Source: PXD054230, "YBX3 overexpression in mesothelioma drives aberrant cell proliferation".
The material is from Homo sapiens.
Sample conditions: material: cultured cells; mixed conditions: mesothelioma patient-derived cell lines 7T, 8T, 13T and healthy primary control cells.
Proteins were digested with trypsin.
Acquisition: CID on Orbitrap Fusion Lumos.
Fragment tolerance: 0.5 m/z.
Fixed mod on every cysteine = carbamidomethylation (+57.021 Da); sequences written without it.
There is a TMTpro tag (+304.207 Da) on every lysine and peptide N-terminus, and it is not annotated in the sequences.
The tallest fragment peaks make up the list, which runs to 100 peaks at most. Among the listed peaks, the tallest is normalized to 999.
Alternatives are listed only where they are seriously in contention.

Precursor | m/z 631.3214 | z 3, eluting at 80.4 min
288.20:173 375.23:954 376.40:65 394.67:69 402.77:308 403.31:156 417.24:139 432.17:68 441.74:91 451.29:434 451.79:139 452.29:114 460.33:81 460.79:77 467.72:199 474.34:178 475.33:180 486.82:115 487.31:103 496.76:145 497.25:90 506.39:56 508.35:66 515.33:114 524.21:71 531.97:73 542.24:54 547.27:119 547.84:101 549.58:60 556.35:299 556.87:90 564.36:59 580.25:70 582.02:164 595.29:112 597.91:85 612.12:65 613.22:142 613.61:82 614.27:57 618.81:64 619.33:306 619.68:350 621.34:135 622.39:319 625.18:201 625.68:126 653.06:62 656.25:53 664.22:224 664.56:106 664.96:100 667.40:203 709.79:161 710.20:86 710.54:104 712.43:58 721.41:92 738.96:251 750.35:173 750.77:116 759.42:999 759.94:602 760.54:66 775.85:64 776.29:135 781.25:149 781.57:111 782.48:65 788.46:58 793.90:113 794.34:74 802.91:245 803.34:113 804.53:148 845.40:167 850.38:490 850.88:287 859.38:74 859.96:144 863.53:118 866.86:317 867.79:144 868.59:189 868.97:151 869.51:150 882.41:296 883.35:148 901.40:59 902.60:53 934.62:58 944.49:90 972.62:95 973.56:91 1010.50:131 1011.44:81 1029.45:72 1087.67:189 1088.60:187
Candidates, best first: {"VADEGSFTCFVSIR": "99%"}
Calculated mass: 1890.9470 Da; Intensity explained: 34%; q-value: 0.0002; Taxon: Homo sapiens; Order taken from the database: V1-A2, D3-G5
Ions assigned: 288.20 y2 | 375.23 y3 | 441.74 y7++ | 474.34 y4 | 475.33 b2 | 515.33 y8++ | 556.35 b8++ | 621.34 y5 | 709.79 b10++ or y12++ | 759.42 b11++ | 776.29 b5 | 781.25 y6 | 802.91 b12++ | 845.40 b6-H2O | 850.38 b13-H2O++ | 859.38 b13++ | 863.53 b6 | 882.41 y7 | 883.35 y7 isotope | 1010.50 b7 | 1011.44 b7 isotope | 1029.45 y8